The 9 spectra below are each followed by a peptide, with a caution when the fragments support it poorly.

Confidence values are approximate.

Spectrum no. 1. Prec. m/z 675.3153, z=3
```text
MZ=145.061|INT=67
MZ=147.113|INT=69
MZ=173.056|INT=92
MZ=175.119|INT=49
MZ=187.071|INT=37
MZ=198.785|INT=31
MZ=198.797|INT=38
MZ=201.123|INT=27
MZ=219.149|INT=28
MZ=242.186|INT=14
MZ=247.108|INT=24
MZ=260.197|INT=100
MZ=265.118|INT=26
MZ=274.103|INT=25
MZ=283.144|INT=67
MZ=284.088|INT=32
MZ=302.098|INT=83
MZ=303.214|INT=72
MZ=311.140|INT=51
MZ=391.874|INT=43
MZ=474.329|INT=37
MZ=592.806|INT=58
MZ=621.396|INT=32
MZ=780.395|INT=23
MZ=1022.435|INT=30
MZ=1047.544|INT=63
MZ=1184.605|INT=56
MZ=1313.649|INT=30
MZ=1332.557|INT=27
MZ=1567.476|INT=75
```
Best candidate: DGEYFVEHD[Dehydrated]GGNTFTILK
Estimated confidence: 65%
Close rivals: DGEYFVEHDGGNT[Dehydrated]FTILK (confidence 20%)
The site of the modification is ambiguous.
Peak annotations, taking the likeliest candidate: {"260.197": "y2", "173.056": "b2", "302.098": "b3", "147.113": "y1", "145.061": "a2", "283.144": "YF-CO internal", "1047.544": "y10", "592.806": "y11^2+", "1184.605": "y11", "311.140": "YF internal", "187.071": "GE internal", "474.329": "y4", "284.088": "b3-H2O", "621.396": "y5", "1313.649": "y12", "274.103": "a3", "780.395": "y14^2+", "242.186": "y2-H2O"}

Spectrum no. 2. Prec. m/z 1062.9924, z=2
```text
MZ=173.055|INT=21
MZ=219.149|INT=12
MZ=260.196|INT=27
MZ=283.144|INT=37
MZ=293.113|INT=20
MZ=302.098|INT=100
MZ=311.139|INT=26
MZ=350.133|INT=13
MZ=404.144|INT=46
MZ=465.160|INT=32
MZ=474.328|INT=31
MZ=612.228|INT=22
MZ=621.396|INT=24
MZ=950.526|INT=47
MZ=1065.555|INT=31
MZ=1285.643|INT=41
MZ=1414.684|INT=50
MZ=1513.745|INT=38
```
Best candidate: DGEYFVEYD[Carbamidomethyl]GGNTFTILK
Estimated confidence: 30%
Close rivals: DGEYFVE[Carbamidomethyl]YDGGNTFTILK (confidence 20%)
The site of the modification is ambiguous.
Peak annotations, taking the likeliest candidate: {"302.098": "b3", "1414.684": "y12", "950.526": "y9", "1285.643": "y11", "1513.745": "y13", "283.144": "YF-CO internal", "465.160": "b4", "474.328": "y4", "260.196": "y2", "311.139": "YF internal", "621.396": "y5", "612.228": "b5", "173.055": "b2", "293.113": "EY internal", "350.133": "GEY internal"}

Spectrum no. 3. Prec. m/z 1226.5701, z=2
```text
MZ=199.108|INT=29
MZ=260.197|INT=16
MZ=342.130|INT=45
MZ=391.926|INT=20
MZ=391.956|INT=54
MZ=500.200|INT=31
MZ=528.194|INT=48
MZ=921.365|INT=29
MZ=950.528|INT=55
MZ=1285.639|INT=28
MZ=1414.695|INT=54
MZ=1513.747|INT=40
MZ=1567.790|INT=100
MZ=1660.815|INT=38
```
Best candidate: TPEDGEYFVEYD[Carbamidomethyl]GGNTFTILK
Estimated confidence: 40%
Peak annotations: {"950.528": "y9", "1414.695": "y12", "528.194": "PEDGE internal", "342.130": "PED internal", "1513.747": "y13", "1660.815": "y14", "500.200": "b5", "921.365": "b8-H2O", "199.108": "b2", "1285.639": "y11", "260.197": "y2"}

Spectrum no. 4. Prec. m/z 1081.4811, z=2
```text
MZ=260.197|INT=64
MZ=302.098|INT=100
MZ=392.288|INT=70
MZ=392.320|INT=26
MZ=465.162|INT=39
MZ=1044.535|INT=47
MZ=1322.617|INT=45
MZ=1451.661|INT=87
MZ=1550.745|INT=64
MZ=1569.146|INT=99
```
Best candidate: DGEYFVEYDGENTFTILK with a sodium ion in place of a proton (+21.982 Da); the site is not settled
Estimated confidence: 40%
Peak annotations: {"302.098": "b3", "1451.661": "y12", "1550.745": "y13", "260.197": "y2", "1044.535": "y9", "1322.617": "y11", "465.162": "b4"}

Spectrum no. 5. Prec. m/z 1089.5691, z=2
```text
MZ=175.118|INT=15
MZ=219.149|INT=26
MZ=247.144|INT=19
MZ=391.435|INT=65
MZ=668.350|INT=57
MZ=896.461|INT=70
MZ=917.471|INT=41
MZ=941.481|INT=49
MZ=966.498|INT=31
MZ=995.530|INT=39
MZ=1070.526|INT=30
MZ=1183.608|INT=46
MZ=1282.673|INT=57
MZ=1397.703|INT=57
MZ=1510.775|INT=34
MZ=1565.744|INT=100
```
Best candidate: VFVQH[Carbamidomethyl]IDVLENSLGFTFR
Estimated confidence: 40%
Peak annotations: {"896.461": "b7", "1282.673": "y11", "1397.703": "y12", "668.350": "b5", "941.481": "y8", "1183.608": "y10", "995.530": "b8", "1510.775": "y13", "966.498": "y16^2+", "1070.526": "y9", "219.149": "a2", "247.144": "b2", "175.118": "y1"}

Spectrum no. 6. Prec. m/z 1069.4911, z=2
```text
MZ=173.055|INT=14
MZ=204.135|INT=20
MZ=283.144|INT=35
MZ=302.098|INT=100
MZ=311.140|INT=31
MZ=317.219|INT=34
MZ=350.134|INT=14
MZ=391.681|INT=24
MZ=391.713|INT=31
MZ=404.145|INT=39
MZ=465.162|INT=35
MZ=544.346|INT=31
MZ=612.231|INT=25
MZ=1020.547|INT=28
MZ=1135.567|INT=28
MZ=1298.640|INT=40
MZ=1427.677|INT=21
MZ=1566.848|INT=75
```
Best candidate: none found

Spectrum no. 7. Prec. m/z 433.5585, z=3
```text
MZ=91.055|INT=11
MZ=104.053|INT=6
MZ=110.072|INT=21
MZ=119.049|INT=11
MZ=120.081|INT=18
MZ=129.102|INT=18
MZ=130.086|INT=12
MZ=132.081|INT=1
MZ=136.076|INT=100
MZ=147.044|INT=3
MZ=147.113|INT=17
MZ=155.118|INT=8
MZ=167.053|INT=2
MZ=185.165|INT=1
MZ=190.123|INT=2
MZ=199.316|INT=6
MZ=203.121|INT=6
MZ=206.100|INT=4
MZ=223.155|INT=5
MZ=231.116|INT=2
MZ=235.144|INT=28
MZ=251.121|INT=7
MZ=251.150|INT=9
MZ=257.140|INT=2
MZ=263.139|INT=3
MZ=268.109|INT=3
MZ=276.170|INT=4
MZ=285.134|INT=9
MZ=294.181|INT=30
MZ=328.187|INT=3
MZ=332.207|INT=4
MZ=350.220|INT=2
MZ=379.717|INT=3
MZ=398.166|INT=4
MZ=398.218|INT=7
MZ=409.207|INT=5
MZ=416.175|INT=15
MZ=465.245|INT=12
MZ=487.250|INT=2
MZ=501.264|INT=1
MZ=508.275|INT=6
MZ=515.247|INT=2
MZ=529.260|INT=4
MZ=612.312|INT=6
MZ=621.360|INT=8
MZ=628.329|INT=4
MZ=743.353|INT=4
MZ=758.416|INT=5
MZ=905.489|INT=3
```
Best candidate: YVMFHLVN[Deamidated]FK
Estimated confidence: 99%
Error: +0.6 ppm | Residues the ladder does not order: Y1-V2
Peak annotations: {"136.076": "imm(Y)", "294.181": "y2", "235.144": "a2", "110.072": "imm(H)", "129.102": "y1-H2O", "120.081": "imm(F)", "147.113": "y1", "416.175": "MFH internal", "465.245": "HLVN[Deamidated] internal", "130.086": "y1-NH3", "251.150": "HL internal", "285.134": "FH internal", "621.360": "y5", "398.218": "FHL internal", "104.053": "imm(M)", "508.275": "y4", "203.121": "VM-CO internal", "758.416": "y6", "409.207": "y3", "223.155": "HL-CO internal", "529.260": "MFHL internal", "276.170": "y2-H2O", "905.489": "y7", "328.187": "LVN[Deamidated] internal", "379.717": "y6^2+", "263.139": "b2", "515.247": "VMFH internal", "257.140": "FH-CO internal", "231.116": "VM internal", "350.220": "HLV internal"}

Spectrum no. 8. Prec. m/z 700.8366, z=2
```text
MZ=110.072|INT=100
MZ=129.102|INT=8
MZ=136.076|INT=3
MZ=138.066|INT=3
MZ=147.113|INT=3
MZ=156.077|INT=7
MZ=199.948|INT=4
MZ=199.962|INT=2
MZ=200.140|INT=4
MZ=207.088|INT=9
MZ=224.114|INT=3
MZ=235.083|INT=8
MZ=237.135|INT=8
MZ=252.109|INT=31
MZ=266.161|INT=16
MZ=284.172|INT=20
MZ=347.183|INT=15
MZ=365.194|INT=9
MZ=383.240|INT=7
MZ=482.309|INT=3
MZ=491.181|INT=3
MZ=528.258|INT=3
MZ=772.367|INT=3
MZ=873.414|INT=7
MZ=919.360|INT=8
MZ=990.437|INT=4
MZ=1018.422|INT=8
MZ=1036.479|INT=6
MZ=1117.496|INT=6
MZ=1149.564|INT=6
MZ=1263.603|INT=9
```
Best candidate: unassigned

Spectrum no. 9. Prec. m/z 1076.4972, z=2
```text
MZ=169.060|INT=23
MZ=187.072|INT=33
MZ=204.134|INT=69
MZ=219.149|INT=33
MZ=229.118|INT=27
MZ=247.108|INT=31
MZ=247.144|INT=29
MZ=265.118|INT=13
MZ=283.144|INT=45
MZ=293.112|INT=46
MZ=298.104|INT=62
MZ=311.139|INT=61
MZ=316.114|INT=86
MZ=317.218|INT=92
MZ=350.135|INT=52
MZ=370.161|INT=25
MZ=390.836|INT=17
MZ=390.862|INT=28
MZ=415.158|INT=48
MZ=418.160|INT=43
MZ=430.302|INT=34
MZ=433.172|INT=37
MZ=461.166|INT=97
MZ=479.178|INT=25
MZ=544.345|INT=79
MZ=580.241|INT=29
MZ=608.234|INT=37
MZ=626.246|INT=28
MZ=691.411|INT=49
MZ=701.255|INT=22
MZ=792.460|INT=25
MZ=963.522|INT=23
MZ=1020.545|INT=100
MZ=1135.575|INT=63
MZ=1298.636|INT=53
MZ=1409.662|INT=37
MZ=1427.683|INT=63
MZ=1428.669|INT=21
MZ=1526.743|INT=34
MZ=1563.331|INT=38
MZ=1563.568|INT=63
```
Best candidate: not identified

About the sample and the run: Origin (species): Rattus norvegicus. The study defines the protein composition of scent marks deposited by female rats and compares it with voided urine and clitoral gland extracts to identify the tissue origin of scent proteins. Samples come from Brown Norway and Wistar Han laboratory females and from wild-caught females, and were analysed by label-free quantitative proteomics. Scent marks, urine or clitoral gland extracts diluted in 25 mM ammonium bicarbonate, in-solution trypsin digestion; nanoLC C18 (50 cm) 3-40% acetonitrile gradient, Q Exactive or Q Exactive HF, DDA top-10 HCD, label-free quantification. The proteins were cleaved with trypsin.